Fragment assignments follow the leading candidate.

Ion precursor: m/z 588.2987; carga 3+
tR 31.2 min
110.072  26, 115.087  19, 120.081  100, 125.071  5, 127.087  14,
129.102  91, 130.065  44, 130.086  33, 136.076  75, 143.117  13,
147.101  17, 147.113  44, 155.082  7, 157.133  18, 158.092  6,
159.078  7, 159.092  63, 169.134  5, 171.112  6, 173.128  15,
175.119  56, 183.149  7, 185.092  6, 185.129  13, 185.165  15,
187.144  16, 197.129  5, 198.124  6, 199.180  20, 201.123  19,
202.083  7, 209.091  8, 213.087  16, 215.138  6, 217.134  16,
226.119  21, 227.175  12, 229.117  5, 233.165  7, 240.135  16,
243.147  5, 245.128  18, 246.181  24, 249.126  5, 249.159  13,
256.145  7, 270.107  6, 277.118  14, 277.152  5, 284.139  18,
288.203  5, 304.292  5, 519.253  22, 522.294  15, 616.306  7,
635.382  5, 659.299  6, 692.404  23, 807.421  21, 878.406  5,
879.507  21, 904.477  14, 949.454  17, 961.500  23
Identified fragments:
ion	m/z
F immonium	120.081
y1-H2O	129.102
y1-NH3	130.086
y1	147.113
W immonium	159.092
b2-NH3	226.119
b2	243.147
y2	246.181
int GPD	270.107
b4	519.253
y4	522.294
b5	616.306
y5	635.382
int PDGLFE	659.299
y6	692.404
y7	807.421
y8	904.477
y9	961.500
Ranked matches:
1. NKEFPWGPDGLFEVK [0.99]
Theoretical neutral mass: 1761.8726 Da
Backbone bonds with an ion: 11 of 14
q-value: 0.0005
Neutral mass: 1761.874 Da
Residues whose order the peaks leave open: N1-K2, E3-F4, F12-E13

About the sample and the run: Enzyme used for proteolysis: trypsin. These spectra were measured on Q Exactive.